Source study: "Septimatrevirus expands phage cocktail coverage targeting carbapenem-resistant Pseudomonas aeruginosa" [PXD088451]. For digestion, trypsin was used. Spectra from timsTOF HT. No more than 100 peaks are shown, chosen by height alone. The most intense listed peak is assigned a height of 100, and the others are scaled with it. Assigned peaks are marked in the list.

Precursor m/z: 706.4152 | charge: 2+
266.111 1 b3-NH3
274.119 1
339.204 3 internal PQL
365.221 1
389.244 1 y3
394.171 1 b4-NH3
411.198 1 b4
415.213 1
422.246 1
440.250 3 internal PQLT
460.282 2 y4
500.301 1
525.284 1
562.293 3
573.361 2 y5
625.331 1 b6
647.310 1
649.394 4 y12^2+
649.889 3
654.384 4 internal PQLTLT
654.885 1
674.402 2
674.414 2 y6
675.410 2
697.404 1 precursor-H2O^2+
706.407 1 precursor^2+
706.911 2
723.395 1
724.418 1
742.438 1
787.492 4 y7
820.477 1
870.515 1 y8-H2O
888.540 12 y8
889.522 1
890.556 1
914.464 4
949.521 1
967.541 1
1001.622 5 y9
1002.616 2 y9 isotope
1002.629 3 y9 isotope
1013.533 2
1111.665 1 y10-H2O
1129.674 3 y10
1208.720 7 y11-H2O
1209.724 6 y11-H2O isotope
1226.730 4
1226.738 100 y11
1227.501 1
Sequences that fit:
1) NAPQLTLTLAELK	secure
Modified residues: none | Formula: C63H110N16O20 | Monoisotopic mass: 1410.8082 Da | Precursor mass error: +5.4 ppm | Intensity explained: 82% | Bonds covered: 10 of 12 | Residues the ladder does not order: E11-K13